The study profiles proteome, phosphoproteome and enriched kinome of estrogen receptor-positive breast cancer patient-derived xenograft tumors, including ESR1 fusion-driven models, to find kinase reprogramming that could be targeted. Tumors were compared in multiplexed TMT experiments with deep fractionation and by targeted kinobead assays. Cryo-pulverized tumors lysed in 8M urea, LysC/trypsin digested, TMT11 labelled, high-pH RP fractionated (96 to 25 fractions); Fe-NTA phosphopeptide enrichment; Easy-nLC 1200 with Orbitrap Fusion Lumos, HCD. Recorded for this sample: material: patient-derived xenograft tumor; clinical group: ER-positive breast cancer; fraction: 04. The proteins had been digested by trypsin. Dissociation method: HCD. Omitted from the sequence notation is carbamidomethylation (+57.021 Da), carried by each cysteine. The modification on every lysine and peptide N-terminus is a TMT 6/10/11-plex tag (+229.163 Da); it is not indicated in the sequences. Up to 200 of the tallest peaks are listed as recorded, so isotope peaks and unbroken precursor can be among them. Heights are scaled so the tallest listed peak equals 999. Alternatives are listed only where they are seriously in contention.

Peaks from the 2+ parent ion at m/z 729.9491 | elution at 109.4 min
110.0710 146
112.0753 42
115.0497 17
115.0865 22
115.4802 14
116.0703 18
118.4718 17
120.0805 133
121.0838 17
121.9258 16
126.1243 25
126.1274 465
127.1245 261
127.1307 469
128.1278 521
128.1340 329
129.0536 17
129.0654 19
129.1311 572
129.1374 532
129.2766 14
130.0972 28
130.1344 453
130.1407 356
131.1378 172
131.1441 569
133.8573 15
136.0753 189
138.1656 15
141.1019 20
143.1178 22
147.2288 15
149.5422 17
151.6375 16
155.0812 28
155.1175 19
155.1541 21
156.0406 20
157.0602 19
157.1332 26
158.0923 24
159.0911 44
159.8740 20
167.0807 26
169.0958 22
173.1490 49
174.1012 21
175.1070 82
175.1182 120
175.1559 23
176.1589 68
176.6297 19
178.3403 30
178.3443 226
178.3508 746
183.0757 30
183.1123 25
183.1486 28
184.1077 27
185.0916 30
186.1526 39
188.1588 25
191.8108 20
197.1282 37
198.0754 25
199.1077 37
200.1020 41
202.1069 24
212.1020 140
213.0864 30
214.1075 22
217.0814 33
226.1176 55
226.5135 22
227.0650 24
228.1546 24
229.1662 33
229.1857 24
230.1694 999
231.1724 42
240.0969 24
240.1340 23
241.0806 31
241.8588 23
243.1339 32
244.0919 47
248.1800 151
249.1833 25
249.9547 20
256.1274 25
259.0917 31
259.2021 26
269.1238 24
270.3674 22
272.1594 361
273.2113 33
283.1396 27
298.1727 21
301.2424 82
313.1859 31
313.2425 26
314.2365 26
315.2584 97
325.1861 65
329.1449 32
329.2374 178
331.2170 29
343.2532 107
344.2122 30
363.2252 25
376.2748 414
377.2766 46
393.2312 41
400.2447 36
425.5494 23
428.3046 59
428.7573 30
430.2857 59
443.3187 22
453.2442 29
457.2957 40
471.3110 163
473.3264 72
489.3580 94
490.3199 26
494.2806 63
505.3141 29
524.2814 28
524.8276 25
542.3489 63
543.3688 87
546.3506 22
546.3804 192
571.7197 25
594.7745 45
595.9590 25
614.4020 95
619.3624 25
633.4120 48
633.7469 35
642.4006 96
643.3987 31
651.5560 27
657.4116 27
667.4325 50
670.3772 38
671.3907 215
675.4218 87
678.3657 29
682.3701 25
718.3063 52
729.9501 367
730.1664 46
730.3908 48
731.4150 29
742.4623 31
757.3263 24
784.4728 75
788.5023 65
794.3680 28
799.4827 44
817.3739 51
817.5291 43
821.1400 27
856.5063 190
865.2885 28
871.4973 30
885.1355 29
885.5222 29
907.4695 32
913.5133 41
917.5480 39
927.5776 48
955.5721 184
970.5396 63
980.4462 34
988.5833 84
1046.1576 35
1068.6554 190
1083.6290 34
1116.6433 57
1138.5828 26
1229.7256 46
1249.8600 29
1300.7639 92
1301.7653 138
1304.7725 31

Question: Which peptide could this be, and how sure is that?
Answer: LQAEIEGLK (firm, 99%)

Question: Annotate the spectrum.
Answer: 376.2748: y1, 489.3580: y2, 546.3804: y3, 675.4218: y4, 788.5023: y5, 917.5480: y6, 988.5833: y7, 1116.6433: y8, 343.2532: b1, 471.3110: b2, 542.3489: b3, 671.3907: b4, 784.4728: b5, 913.5133: b6, 970.5396: b7, 1083.6290: b8, 657.4116: y4-H2O, 315.2584: a1, 443.3187: a2, 643.3987: a4, 885.5222: a6, 729.9501: parent++, 329.1449: QAE internal, 230.1694: intact tag, 126.1243: reporter ion, 126.1274: reporter ion, 127.1245: reporter ion, 127.1307: reporter ion, 128.1278: reporter ion, 128.1340: reporter ion, 129.1311: reporter ion, 129.1374: reporter ion, 130.1344: reporter ion, 130.1407: reporter ion, 131.1378: reporter ion, 131.1441: reporter ion, 231.1724: intact tag isotope, 377.2766: y1 isotope

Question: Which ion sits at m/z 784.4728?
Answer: At m/z 784.4728: b5, corresponding to the first 5 residues (LQAEI), charge 1+.

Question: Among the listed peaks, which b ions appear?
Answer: b1, b2, b3, b4, b5, b6, b7 and b8.